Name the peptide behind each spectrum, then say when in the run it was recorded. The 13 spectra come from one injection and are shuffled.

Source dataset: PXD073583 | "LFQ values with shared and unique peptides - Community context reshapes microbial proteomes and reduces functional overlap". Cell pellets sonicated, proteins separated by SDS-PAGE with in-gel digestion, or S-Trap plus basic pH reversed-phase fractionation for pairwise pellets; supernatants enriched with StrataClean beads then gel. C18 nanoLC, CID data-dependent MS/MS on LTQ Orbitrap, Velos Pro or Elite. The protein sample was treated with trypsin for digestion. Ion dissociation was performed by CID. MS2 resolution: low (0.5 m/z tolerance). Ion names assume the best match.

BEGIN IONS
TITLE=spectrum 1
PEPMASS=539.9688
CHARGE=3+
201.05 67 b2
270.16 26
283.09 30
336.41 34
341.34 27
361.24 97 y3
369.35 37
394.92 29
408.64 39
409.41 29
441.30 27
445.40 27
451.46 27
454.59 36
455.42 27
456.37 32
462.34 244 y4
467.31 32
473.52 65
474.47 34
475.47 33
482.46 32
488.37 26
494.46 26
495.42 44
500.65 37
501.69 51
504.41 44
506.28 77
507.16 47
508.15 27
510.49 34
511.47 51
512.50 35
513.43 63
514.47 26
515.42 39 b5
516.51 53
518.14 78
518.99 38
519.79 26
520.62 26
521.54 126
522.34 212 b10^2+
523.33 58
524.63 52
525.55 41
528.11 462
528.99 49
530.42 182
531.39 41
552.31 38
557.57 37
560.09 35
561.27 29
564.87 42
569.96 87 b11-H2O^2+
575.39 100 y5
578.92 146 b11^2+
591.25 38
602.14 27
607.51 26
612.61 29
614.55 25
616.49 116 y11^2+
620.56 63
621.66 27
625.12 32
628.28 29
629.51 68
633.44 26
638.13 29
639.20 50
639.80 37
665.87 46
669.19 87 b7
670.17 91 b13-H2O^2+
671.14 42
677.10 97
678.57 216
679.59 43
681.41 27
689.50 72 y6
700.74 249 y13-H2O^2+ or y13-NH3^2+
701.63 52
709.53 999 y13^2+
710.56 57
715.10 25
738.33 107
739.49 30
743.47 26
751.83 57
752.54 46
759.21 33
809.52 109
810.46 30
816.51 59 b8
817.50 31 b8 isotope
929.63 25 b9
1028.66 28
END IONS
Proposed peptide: AESVKPGFLNLTVSR
Assignment confidence: 0.99
RT: 51.9 min

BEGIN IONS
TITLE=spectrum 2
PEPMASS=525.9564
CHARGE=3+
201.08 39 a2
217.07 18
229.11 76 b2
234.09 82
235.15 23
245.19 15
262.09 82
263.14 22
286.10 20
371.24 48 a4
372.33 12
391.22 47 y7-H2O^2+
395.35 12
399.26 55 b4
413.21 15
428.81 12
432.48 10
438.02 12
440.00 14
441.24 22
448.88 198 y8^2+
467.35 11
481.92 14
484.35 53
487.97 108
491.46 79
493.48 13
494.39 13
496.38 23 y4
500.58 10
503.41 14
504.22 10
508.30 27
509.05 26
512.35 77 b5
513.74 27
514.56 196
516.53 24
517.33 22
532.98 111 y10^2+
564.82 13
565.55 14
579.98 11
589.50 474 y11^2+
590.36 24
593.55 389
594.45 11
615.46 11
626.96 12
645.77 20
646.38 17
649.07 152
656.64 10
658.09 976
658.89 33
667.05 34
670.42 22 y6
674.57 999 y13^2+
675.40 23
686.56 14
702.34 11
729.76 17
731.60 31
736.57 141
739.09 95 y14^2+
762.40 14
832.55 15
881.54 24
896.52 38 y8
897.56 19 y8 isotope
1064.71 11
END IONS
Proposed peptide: VEGILPAPESSHAIR
Assignment confidence: 0.99
RT: 39.2 min

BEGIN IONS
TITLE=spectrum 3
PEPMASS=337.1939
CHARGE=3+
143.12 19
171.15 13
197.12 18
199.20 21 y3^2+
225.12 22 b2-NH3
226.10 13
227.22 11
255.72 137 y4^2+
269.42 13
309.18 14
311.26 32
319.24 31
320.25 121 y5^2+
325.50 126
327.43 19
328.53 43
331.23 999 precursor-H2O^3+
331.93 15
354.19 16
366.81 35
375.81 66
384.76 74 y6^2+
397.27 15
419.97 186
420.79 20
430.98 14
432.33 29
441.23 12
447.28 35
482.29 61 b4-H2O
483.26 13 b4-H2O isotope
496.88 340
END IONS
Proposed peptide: QLEELHIK
Assignment confidence: 0.99
RT: 33.7 min

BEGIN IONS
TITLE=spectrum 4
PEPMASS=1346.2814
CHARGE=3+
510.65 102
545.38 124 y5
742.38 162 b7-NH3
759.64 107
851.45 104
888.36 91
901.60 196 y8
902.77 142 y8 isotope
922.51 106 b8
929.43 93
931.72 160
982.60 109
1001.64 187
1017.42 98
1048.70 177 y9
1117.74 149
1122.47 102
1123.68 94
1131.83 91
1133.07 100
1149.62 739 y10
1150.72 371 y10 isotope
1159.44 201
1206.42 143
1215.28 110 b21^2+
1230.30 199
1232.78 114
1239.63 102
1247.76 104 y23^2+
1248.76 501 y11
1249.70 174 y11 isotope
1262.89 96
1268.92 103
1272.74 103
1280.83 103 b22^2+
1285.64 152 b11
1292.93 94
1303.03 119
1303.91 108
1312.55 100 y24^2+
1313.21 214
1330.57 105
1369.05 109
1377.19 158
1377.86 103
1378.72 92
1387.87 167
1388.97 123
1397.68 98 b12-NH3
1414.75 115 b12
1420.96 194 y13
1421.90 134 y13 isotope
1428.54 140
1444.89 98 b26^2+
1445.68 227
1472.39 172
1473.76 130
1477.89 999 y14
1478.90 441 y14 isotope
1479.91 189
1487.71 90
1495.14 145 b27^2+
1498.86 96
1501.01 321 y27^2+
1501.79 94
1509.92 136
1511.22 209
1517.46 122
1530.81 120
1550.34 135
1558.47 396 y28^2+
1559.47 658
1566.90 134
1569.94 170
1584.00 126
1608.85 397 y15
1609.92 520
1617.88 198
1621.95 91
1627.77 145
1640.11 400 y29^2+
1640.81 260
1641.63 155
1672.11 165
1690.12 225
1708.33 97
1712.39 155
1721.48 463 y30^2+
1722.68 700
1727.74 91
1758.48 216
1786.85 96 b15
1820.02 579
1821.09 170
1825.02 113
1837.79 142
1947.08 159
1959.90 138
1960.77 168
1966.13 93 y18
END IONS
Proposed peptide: GLDNPVYYDFTEEKDGDLEDLMGGDVTFDQIDAVLK
Assignment confidence: 0.90
RT: 96.0 min

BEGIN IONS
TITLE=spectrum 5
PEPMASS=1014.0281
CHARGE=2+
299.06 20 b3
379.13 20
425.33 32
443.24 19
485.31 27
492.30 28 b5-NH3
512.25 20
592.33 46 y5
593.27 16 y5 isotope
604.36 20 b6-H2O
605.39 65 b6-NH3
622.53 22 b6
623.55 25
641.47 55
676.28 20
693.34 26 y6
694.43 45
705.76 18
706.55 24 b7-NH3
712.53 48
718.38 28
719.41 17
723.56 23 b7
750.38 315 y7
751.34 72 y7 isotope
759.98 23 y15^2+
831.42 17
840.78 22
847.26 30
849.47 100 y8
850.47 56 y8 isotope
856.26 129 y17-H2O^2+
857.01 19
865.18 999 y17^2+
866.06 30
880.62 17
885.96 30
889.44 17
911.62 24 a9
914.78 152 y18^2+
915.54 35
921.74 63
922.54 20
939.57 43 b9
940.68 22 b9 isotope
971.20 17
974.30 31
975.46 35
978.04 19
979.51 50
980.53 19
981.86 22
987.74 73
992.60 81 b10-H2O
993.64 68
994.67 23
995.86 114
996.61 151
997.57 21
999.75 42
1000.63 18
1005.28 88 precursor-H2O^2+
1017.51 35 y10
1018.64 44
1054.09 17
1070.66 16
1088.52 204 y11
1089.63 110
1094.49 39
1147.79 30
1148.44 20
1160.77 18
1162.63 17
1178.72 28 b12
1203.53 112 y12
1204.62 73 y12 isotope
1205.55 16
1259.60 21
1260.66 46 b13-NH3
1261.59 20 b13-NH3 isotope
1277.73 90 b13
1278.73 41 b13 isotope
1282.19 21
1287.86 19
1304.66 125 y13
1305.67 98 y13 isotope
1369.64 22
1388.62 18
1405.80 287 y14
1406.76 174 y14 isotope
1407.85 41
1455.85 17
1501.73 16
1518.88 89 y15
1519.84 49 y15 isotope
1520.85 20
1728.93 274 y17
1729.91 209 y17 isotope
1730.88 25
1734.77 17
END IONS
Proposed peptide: QAVPLLTTDAPAVGTGMEQK
Assignment confidence: 0.99
RT: 56.2 min

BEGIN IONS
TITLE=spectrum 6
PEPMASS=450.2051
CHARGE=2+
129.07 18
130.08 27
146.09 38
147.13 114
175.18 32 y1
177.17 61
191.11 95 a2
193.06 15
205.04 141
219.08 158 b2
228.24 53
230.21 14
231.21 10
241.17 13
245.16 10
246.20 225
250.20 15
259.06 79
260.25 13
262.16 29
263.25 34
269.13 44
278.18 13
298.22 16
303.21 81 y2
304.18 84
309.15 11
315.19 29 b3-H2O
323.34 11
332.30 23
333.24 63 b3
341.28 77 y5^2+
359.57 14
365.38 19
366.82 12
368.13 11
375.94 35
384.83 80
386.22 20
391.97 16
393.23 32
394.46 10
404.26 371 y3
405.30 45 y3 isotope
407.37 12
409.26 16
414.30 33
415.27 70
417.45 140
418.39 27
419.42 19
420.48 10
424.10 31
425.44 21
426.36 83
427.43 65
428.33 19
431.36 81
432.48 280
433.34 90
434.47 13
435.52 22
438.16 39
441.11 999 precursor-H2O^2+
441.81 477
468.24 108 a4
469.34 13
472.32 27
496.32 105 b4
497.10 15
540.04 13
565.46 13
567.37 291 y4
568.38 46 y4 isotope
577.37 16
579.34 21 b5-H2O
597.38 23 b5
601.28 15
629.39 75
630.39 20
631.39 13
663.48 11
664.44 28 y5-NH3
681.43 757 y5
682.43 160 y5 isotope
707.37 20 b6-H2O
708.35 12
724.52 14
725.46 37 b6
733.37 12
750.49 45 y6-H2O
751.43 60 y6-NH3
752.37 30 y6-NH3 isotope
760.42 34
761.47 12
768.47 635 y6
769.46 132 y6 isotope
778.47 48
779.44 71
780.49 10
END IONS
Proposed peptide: MSNYTQR
Assignment confidence: 0.99
RT: 15.9 min

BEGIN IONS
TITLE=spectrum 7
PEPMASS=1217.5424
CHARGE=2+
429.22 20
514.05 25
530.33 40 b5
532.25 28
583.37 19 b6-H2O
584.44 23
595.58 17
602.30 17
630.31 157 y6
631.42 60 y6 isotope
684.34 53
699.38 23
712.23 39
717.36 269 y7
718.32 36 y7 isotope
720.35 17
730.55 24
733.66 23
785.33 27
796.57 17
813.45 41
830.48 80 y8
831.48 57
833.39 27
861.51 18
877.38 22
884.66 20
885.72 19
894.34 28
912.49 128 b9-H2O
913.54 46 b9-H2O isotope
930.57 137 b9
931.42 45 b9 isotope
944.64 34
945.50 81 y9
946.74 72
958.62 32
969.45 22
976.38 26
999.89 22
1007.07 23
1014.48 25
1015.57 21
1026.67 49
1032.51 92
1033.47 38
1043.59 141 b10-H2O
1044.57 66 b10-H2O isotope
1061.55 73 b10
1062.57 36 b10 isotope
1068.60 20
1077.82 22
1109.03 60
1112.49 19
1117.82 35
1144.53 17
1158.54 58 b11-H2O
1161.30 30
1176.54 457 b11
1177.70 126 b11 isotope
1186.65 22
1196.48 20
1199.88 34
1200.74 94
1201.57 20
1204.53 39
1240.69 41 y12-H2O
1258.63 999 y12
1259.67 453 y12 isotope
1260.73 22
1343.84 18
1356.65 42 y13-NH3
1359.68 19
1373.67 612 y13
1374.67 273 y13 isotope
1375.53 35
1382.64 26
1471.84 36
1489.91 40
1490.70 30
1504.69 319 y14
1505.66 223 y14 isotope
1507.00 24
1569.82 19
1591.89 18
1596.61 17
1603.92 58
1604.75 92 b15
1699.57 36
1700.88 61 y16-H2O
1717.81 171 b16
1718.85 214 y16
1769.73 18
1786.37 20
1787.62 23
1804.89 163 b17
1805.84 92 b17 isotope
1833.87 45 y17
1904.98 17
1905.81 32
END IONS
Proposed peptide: TVVETADDVMDPSEDISPEDAAK
Assignment confidence: 0.99
RT: 60.1 min

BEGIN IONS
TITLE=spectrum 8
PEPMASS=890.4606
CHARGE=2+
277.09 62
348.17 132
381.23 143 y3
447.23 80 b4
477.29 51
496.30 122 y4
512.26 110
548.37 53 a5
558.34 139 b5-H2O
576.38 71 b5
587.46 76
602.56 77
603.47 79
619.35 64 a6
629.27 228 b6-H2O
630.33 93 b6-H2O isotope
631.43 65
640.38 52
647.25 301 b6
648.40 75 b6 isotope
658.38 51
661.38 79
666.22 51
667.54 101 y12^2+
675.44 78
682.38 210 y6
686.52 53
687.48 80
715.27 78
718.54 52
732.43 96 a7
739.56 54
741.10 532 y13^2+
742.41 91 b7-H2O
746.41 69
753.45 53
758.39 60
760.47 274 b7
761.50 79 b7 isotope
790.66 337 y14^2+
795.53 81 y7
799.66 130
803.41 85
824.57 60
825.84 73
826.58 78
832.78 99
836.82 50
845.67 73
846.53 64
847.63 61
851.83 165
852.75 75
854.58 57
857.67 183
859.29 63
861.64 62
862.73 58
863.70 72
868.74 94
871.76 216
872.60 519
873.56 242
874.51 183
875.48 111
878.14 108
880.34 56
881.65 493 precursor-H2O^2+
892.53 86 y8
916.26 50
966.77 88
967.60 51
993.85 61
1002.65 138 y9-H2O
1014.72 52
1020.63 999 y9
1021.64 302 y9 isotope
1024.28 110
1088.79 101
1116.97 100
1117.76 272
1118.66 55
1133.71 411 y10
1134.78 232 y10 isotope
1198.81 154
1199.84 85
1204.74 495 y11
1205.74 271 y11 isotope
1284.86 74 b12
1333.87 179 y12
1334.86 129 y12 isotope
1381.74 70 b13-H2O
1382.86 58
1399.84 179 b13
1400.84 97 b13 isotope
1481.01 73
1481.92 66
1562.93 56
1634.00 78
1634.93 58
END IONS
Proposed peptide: EAVFEAIKPLGEDYAK
Assignment confidence: 0.99
RT: 59.5 min

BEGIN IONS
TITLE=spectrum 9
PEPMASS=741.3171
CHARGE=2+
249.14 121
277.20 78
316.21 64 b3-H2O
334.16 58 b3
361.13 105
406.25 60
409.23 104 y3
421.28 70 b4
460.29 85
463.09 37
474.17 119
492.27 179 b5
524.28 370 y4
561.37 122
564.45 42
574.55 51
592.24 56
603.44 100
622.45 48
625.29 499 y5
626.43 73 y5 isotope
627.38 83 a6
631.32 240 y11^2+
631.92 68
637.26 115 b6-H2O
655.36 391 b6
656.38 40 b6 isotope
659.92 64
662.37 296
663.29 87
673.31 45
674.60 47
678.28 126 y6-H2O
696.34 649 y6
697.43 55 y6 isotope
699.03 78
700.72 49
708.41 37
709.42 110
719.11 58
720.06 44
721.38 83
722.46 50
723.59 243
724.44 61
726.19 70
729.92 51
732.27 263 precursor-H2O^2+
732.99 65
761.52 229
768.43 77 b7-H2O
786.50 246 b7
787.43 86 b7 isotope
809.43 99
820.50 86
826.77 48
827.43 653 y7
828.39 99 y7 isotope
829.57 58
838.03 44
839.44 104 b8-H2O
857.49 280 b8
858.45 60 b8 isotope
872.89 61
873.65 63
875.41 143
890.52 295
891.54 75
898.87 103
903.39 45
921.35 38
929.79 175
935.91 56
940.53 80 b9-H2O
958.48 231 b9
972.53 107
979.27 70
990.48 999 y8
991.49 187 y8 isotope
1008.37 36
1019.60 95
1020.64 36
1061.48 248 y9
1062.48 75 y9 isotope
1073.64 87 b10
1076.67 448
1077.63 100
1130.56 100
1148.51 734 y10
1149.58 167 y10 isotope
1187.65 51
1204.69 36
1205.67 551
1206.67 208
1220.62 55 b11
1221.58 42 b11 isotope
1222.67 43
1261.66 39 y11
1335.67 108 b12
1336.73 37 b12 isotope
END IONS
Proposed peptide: GYISAYMATDM(ox)DK
Assignment confidence: 0.99
RT: 46.2 min

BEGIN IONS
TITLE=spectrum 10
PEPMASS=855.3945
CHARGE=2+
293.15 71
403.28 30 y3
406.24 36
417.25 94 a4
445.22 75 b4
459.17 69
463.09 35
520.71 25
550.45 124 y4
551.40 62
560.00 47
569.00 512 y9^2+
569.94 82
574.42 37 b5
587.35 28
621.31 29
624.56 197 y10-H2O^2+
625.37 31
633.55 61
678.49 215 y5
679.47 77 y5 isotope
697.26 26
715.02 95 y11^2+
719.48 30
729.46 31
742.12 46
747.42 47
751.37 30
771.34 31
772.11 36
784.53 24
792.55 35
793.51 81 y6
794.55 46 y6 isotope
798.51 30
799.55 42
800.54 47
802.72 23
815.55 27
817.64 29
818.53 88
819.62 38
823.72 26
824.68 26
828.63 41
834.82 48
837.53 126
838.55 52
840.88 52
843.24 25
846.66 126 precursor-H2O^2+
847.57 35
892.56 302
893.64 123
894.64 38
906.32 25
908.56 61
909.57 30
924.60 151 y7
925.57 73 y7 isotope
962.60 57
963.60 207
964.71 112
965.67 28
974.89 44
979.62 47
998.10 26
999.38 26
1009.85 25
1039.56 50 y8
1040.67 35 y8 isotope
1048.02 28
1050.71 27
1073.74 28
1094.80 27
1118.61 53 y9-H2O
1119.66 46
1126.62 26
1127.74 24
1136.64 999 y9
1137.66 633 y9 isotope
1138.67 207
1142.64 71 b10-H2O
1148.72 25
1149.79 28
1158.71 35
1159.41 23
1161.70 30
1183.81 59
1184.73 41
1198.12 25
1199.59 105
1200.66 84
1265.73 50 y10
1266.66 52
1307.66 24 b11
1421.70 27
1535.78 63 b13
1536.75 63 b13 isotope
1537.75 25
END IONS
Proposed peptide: (pyro)-QGLYEPDMDKFIDR
Assignment confidence: 0.99
RT: 69.2 min

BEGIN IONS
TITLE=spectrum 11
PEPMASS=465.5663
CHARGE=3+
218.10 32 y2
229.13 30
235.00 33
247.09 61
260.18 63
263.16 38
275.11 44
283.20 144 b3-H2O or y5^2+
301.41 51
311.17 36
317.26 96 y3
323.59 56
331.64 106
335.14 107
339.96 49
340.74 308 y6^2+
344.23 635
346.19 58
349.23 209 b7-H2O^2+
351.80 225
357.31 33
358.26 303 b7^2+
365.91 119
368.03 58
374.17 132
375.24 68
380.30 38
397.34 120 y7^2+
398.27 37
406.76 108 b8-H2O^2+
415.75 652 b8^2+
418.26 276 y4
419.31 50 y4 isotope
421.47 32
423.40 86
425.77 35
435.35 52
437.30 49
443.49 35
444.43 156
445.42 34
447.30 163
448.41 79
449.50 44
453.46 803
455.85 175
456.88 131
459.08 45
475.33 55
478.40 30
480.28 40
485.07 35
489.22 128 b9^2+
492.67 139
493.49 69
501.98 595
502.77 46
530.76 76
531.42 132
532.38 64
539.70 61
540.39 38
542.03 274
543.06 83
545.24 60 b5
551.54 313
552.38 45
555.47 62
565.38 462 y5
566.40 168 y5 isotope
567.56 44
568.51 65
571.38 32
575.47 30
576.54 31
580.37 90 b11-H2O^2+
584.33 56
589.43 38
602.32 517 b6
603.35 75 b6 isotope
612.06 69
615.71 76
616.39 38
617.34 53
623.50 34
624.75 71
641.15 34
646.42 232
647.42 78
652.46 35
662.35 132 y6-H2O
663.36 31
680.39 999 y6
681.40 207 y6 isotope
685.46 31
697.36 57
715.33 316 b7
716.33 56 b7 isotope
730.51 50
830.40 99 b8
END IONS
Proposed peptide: DGKDEGLDFTVAK
Assignment confidence: 0.99
RT: 44.3 min

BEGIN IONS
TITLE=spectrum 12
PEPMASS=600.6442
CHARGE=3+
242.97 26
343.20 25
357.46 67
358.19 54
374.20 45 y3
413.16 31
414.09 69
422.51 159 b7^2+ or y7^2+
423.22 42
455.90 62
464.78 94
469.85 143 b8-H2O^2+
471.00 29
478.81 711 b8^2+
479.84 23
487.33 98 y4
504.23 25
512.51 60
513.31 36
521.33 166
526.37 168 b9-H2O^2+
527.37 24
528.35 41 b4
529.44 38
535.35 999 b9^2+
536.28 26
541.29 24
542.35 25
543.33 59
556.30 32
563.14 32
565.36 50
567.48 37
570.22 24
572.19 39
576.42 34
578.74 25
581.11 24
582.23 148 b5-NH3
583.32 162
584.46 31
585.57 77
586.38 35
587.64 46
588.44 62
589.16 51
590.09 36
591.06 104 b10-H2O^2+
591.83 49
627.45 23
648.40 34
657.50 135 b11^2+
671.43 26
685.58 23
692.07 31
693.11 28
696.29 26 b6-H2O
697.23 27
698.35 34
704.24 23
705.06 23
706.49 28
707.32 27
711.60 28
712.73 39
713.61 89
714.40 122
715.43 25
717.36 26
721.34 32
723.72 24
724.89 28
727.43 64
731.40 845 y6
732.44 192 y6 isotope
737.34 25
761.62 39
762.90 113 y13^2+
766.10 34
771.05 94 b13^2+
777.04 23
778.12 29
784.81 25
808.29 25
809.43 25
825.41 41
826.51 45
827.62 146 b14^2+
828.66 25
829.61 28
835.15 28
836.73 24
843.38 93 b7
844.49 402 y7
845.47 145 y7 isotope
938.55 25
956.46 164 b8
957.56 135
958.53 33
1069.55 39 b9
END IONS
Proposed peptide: FKHDADELLEDLNIK
Assignment confidence: 0.99
RT: 96.7 min

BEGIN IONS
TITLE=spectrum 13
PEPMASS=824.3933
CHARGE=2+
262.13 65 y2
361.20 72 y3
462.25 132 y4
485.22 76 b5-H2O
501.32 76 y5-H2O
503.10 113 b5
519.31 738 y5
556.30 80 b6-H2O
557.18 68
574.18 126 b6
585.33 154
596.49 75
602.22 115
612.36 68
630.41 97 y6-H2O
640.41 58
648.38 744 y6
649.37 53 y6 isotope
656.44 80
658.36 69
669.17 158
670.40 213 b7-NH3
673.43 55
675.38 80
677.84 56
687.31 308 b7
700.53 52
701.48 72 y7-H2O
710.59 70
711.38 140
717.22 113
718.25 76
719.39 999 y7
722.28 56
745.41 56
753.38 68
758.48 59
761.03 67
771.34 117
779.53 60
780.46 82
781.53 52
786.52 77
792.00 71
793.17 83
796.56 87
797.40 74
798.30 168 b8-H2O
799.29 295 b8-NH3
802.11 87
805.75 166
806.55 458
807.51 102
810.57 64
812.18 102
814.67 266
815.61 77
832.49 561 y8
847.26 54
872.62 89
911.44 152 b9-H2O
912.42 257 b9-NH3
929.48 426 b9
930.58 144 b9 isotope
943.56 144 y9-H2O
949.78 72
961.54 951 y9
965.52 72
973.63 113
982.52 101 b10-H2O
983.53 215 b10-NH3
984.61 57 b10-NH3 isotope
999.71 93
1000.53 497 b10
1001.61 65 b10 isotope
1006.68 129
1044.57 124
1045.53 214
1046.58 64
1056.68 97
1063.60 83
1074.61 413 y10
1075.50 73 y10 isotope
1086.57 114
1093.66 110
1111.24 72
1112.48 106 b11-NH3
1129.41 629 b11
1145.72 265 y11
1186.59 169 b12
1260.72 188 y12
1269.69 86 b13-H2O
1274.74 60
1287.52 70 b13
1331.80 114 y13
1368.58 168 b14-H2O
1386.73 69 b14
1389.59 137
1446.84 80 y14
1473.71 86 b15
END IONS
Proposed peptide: NSDADALELAEGTVSR
Assignment confidence: 0.99
RT: 57.0 min